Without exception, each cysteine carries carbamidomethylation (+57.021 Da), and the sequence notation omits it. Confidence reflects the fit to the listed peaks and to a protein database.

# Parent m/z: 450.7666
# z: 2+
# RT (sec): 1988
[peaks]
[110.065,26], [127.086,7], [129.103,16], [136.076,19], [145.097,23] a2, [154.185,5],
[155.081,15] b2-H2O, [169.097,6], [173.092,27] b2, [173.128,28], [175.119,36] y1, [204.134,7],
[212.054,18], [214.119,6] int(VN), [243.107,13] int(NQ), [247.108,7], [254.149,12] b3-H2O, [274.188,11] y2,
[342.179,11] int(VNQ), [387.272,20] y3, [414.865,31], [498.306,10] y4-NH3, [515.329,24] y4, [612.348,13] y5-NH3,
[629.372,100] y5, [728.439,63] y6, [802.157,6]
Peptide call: ATVNQLVR, very strong
Modifications: none
Calculated mass: 899.5189 Da
Backbone bonds with an ion: 6 of 7
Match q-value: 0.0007
Protein: Small ribosomal subunit protein uS12 (rpsL, P0A7S5)
Protein positions: 2-9
Organism: Escherichia coli
Precursor neutral mass: 899.519 Da
Order not fixed by the main ion series: A1-T2

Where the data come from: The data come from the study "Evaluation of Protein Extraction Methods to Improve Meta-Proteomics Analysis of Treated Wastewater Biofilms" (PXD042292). The study compares protein extraction methods for metaproteomics of reclaimed water biofilms. Six methods (B-PER, RIPA, PreOmics, SDS, AllPrep, Urea) were tested on a mixed culture of four bacteria, and the best four were then applied to non-chlorinated and chlorinated treated wastewater effluent biofilms. Lysis at 99 °C in method-specific buffer, TCA precipitation, acetone washes, urea resuspension, FASP trypsin digestion, C18 desalting; nanoLC on PepMap C18 (98 min gradient), Q Exactive HF, DDA top-20 HCD. Protease used: trypsin. What were the spectra measured on? Q Exactive HF.